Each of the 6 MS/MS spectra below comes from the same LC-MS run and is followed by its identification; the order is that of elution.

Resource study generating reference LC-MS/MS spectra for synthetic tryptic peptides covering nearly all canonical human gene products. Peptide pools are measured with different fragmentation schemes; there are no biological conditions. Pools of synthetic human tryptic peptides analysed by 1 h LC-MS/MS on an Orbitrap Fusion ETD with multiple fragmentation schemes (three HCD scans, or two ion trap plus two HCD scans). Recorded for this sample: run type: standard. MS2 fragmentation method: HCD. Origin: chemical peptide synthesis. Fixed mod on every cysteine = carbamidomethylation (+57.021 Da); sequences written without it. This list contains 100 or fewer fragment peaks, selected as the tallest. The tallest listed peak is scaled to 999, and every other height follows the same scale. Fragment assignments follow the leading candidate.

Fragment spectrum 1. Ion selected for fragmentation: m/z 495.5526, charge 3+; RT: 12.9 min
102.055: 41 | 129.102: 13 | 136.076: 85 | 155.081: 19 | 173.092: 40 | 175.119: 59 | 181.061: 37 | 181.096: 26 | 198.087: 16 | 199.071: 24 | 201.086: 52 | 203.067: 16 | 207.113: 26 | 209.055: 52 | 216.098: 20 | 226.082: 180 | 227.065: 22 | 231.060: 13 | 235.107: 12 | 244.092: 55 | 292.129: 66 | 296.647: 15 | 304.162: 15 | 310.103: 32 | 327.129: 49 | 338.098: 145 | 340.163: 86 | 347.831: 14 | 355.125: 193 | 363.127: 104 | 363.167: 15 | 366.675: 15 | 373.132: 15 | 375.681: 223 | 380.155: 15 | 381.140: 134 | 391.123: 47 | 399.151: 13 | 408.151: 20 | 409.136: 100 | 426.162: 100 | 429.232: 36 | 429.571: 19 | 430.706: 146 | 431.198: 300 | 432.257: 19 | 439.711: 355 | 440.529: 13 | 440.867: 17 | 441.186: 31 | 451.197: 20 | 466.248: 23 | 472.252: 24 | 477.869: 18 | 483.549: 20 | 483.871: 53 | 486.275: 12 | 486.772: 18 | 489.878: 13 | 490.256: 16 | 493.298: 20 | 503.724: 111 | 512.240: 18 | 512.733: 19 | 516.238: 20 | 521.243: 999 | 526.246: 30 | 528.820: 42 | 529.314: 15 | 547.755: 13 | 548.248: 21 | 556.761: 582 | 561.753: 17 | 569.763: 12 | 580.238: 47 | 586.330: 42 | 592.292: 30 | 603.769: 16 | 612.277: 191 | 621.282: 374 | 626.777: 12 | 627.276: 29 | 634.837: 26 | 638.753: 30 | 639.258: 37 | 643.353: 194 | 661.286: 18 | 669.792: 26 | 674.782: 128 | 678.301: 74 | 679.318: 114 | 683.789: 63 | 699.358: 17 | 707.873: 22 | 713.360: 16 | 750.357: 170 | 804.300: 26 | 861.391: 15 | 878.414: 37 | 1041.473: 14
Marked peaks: 102.055 = a1, 136.076 = Y immonium, 173.092 = EA-CO internal, 175.119 = y1, 201.086 = EA internal, 207.113 = AY-CO internal, 216.098 = a2, 226.082 = b2-H2O, 227.065 = b2-NH3, 235.107 = AY internal, 244.092 = b2, 292.129 = YQ internal, 296.647 = y4++, 304.162 = y2, 340.163 = y5++, 355.125 = b3-H2O, 363.167 = AYQ internal, 366.675 = y6-H2O++, 373.132 = b3, 375.681 = y6++, 426.162 = b4-H2O, 430.706 = y7-H2O++, 431.198 = y7-NH3++, 432.257 = y3, 439.711 = y7++, 489.878 = p-NH3+++, 512.240 = y8-H2O++, 512.733 = y8-NH3++, 521.243 = y8++, 547.755 = y9-H2O++, 548.248 = y9-NH3++, 556.761 = y9++, 592.292 = y4, 612.277 = y10-H2O++, 621.282 = y10++, 669.792 = y11-NH3++, 678.301 = y11++, 679.318 = y5, 750.357 = y6, 861.391 = y7-NH3, 878.414 = y7, 1041.473 = y8
Sequence: ENEAYQASCKER (prob. 99%)

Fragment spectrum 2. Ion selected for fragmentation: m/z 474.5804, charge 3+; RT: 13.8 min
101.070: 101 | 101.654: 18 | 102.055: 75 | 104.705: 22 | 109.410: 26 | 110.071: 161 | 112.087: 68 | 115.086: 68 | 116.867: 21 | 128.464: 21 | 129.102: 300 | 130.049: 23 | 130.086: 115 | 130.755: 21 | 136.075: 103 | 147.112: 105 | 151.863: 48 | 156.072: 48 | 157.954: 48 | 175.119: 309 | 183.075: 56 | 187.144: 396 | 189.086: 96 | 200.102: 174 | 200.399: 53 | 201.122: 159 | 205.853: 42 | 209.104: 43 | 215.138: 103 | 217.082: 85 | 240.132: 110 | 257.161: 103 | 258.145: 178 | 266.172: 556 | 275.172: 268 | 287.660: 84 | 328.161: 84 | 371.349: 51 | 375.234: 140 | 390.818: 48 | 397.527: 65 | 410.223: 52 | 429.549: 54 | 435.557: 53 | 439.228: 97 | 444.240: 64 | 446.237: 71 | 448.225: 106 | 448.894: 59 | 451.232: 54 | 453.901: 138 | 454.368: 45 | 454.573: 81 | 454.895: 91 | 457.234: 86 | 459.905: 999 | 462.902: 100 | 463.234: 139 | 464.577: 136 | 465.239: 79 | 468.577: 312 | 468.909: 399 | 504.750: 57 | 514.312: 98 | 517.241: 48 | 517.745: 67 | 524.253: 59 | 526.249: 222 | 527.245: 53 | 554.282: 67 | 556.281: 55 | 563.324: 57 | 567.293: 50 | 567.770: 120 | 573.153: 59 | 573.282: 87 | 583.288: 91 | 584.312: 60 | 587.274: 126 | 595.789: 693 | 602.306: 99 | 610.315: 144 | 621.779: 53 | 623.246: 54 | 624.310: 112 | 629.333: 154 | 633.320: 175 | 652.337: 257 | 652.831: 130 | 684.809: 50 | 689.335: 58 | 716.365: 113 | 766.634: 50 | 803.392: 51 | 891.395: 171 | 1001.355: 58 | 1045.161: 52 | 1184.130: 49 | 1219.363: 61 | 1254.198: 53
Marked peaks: 112.087 = R-NH3 immonium, 175.119 = y1, 187.144 = a2, 215.138 = b2, 266.172 = y4++, 375.234 = y3, 446.237 = y8++, 468.577 = p-H2O+++, 468.909 = p-NH3+++, 514.312 = y4-NH3, 517.241 = y9-H2O++, 524.253 = b9++, 526.249 = y9++, 567.770 = b10++, 595.789 = y10-NH3++, 602.306 = b5, 624.310 = b11++, 629.333 = y5-NH3, 652.337 = y11-NH3++, 689.335 = b6, 716.365 = y6-NH3, 803.392 = y7-NH3, 891.395 = b8
Sequence: TLRCASSDRSLR (prob. 99%)

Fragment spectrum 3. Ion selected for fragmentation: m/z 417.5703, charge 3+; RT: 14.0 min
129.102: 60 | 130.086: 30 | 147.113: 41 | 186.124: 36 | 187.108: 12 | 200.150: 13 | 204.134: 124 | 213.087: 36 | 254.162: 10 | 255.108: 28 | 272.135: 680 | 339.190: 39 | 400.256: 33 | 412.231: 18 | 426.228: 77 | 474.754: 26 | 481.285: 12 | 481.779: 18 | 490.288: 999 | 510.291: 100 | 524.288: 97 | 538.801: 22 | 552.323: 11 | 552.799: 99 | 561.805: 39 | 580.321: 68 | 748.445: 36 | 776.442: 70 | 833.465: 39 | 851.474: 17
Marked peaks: 129.102 = y1-H2O, 130.086 = y1-NH3, 147.113 = y1, 186.124 = y2-H2O, 187.108 = y2-NH3, 204.134 = y2, 213.087 = DP internal, 254.162 = PR internal, 255.108 = b2-NH3, 272.135 = b2, 400.256 = y4, 412.231 = RAPS internal, 426.228 = b8++, 474.754 = b9++, 481.285 = y10-H2O++, 481.779 = y10-NH3++, 490.288 = y10++, 524.288 = b10++, 538.801 = y11-H2O++, 552.799 = b11++, 580.321 = PRAPSA internal
Sequence: RDPRAPSAPVGK (prob. 90%)

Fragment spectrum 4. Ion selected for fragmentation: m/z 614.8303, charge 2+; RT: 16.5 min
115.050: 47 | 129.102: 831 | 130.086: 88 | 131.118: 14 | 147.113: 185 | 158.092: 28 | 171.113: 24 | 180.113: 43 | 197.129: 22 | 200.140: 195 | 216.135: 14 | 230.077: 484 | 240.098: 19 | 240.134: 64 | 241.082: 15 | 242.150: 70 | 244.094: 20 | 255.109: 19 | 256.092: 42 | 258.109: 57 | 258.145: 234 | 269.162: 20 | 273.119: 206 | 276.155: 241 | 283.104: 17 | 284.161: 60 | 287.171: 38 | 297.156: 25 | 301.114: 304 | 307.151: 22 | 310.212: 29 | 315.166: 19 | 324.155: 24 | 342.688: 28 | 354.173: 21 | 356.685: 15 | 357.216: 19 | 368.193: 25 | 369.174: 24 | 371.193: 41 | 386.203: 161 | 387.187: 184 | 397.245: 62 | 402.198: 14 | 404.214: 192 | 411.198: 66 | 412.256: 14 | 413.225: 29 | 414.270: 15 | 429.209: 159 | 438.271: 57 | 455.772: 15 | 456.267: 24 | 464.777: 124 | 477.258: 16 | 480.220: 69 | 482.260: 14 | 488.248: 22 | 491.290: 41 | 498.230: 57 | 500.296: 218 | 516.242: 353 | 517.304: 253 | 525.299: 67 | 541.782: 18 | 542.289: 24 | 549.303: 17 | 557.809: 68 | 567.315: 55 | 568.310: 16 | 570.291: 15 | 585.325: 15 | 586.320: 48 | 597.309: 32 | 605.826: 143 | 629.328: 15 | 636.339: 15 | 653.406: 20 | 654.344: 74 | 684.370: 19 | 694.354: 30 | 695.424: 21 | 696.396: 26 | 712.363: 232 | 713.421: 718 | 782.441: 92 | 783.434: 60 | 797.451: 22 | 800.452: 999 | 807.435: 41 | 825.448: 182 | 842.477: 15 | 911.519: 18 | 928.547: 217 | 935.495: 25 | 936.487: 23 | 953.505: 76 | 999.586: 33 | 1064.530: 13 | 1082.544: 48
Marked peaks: 115.050 = b2, 129.102 = y1-H2O, 130.086 = y1-NH3, 147.113 = y1, 197.129 = PV internal, 200.140 = AK internal, 216.135 = KS internal, 230.077 = b3, 240.098 = QE-H2O internal, 242.150 = LQ internal, 244.094 = GDA internal, 258.109 = QE internal, 258.145 = y2-H2O, 269.162 = AKS-H2O internal, 273.119 = a4, 276.155 = y2, 283.104 = b4-H2O, 284.161 = SPV internal, 287.171 = AKS internal, 301.114 = b4, 307.151 = b7++, 310.212 = PVL internal, 315.166 = DAK internal, 356.685 = b8++, 357.216 = y6++, 371.193 = LQE internal, 386.203 = y3-H2O, 387.187 = y3-NH3, 397.245 = SPVL internal, 402.198 = DAKS internal, 404.214 = y3, 411.198 = b5-H2O, 412.256 = KSPV internal, 413.225 = b9++, 429.209 = b5, 438.271 = PVLQ internal, 455.772 = y8-H2O++, 456.267 = y8-NH3++, 464.777 = y8++, 477.258 = b10++, 488.248 = a6, 491.290 = y9-H2O++, 498.230 = b6-H2O, 500.296 = y9++, 516.242 = b6, 541.782 = b11++, 557.809 = y10++, 567.315 = PVLQE internal, 586.320 = y11++, 605.826 = p-H2O++, 684.370 = a8, 694.354 = b8-H2O, 696.396 = y6-NH3, 712.363 = b8, 713.421 = y6, 782.441 = y7-H2O, 797.451 = a9, 800.452 = y7, 807.435 = b9-H2O, 825.448 = b9, 911.519 = y8-NH3, 928.547 = y8, 935.495 = b10-H2O, 936.487 = b10-NH3, 953.505 = b10, 999.586 = y9, 1064.530 = b11-H2O, 1082.544 = b11
Sequence: GGDAKSPVLQEK (prob. 99%)

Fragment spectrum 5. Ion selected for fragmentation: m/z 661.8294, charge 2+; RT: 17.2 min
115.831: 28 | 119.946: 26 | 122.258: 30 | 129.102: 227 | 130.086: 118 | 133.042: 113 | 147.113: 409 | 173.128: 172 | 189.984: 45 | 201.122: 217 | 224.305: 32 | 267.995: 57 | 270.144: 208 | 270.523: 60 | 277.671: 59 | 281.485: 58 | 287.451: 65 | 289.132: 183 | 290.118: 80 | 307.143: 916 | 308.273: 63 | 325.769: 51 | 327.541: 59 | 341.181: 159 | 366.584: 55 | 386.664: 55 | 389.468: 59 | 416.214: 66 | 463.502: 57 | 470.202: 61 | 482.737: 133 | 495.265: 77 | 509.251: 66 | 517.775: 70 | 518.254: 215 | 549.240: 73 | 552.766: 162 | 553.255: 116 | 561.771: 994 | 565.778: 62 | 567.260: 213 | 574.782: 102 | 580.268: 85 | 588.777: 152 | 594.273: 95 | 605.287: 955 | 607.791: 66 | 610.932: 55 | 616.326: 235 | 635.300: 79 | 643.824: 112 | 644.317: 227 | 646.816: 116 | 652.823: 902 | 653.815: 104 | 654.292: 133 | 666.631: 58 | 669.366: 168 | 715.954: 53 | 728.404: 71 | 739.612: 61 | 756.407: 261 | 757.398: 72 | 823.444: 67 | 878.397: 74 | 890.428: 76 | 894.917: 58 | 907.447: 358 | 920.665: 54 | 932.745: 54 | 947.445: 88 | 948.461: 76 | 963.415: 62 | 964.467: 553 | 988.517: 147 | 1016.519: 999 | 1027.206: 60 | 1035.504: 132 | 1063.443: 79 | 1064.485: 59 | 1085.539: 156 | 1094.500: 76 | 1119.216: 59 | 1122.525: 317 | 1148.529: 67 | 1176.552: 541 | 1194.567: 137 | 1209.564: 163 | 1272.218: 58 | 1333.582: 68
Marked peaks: 129.102 = y1-H2O, 130.086 = y1-NH3, 133.042 = C(cam) immonium, 147.113 = y1, 173.128 = a2, 201.122 = b2, 270.144 = b3-H2O, 289.132 = y2-H2O, 290.118 = y2-NH3, 307.143 = y2, 341.181 = b4-H2O, 416.214 = b5, 470.202 = y3, 482.737 = y8++, 509.251 = y9-H2O++, 518.254 = y9++, 552.766 = y10-H2O++, 553.255 = y10-NH3++, 561.771 = y10++, 567.260 = y4, 580.268 = b11-NH3++, 588.777 = b11++, 605.287 = y11++, 652.823 = p-H2O++, 654.292 = y5, 669.366 = b7, 728.404 = a8, 756.407 = b8, 890.428 = y7-NH3, 907.447 = y7, 947.445 = y8-NH3, 964.467 = y8, 988.517 = a10, 1016.519 = b10, 1035.504 = y9, 1122.525 = y10, 1176.552 = b11, 1209.564 = y11
Sequence: LSSAGPRSPYCK (prob. 99%)

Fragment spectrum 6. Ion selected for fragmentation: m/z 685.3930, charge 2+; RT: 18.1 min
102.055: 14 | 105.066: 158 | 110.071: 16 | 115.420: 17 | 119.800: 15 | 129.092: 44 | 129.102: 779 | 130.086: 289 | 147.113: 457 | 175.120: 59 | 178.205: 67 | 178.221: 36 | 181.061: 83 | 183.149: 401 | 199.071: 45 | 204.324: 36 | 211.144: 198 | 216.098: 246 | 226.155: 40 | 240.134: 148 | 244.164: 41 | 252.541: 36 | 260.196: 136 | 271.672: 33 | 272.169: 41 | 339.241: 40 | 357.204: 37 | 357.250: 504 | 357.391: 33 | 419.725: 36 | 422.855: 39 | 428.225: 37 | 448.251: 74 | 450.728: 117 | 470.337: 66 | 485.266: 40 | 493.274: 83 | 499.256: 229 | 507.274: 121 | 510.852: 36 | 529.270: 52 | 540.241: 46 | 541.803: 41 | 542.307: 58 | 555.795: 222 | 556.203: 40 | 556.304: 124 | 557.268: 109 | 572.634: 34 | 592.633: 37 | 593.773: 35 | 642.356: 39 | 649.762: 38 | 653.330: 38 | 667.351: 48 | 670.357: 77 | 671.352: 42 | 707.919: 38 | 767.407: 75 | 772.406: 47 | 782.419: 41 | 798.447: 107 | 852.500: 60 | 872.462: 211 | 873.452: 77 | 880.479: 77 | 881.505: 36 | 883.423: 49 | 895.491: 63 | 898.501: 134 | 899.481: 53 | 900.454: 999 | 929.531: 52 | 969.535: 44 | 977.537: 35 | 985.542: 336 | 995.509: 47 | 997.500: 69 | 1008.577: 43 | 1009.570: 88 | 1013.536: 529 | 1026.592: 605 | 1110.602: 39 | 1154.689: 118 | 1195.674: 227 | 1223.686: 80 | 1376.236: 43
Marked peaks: 102.055 = E immonium, 129.102 = y1-H2O, 130.086 = y1-NH3, 147.113 = y1, 183.149 = IP-CO internal, 199.071 = b2-NH3, 211.144 = IP internal, 216.098 = b2, 226.155 = KP internal, 260.196 = y2, 339.241 = y3-H2O, 357.250 = y3, 428.225 = PSRS internal, 450.728 = b8++, 470.337 = y4, 507.274 = b9++, 555.795 = b10++, 557.268 = PSRSE internal, 667.351 = b6-NH3, 872.462 = a8, 883.423 = b8-NH3, 900.454 = b8, 929.531 = y8, 985.542 = a9, 1008.577 = y9-H2O, 1009.570 = y9-NH3, 1013.536 = b9, 1026.592 = y9, 1110.602 = b10, 1154.689 = y10, 1195.674 = a11, 1223.686 = b11
Sequence: SQKPSRSEIPIK (prob. 99%)